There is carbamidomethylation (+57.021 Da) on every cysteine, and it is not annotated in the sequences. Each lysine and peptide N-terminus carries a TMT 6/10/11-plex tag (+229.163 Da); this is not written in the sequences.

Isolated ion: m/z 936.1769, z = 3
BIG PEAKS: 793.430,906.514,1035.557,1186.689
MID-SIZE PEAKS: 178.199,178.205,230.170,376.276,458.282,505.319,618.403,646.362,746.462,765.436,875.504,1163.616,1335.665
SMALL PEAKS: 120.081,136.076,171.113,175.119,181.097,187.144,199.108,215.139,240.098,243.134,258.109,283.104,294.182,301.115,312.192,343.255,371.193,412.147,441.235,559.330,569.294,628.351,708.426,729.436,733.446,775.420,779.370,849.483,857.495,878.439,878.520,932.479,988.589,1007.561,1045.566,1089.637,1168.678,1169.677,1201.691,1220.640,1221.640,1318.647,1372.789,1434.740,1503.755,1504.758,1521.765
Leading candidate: LDTSFLEQGDVSVPTLEQLEK
Confidence: 99%
Next best: none
Modifications: only the fixed ones
Elemental formula: C119[13C]8H206N26[15N]2O42
Calculated monoisotopic mass: 2805.5054 Da
Mass error: +1.3 ppm
Share of listed intensity explained: 88%
Cleavages seen: 20 of 20
Protein match: Mevalonate kinase (Mvk, Q9R008)
Organism: Mus musculus
Precursor neutral mass: 2805.509 Da
Residues whose order the peaks leave open: none
Fragment annotation:
| m/z | ion |
|---|---|
| 376.276 | y_1 |
| 505.319 | y_2 |
| 618.403 | y_3 |
| 746.462 | y_4 |
| 875.504 | y_5 |
| 988.589 | y_6 |
| 1089.637 | y_7 |
| 1186.689 | y_8 |
| 1372.789 | y_10 |
| 343.255 | b_1 |
| 458.282 | b_2 |
| 559.330 | b_3 |
| 646.362 | b_4 |
| 793.430 | b_5 |
| 906.514 | b_6 |
| 1035.557 | b_7 |
| 1163.616 | b_8 |
| 1220.640 | b_9 |
| 1335.665 | b_10 |
| 1434.740 | b_11 |
| 1521.765 | b_12 |
| 729.436 | y_4-NH3 |
| 857.495 | y_5-H2O |
| 1168.678 | y_8-H2O |
| 628.351 | b_4-H2O |
| 775.420 | b_5-H2O |
| 1318.647 | b_10-NH3 |
| 1503.755 | b_12-H2O |
| 765.436 | a_5 |
| 878.520 | a_6 |
| 1007.561 | a_7 |
| 171.113 | int PT-CO |
| 181.097 | int PT-H2O |
| 187.144 | int TL-CO |
| 199.108 | int PT |
| 215.139 | int TL |
| 240.098 | int EQ-H2O |
| 243.134 | int LE |
| 258.109 | int EQ |
| 294.182 | int PTL-H2O |
| 301.115 | int QGD |
| 312.192 | int PTL |
| 371.193 | int LEQ |
| 441.235 | int PTLE |
| 569.294 | int PTLEQ |
| 120.081 | Imm-F |
| 230.170 | intact tag |
| 1169.677 | y_8-H2O isotope |
| 1221.640 | b_9 isotope |
| 1504.758 | b_12-H2O isotope |

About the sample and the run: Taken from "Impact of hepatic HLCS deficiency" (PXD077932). Species: Mus musculus. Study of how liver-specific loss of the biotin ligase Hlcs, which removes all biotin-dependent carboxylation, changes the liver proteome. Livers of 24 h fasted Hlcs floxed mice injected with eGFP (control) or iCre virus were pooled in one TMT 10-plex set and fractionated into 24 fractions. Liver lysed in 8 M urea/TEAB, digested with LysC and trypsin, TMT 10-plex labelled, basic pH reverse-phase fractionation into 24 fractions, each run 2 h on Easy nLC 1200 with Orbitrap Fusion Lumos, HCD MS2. Sample conditions: run type: fraction series; material: liver; genotype: Hlcs floxed; time: 24 h fasted; tmt mix: eGFP-injected control and iCre-injected Hlcs liver knockout; fraction: 4. Enzyme: trypsin. Fragmentation: HCD; instrument: Orbitrap Fusion Lumos.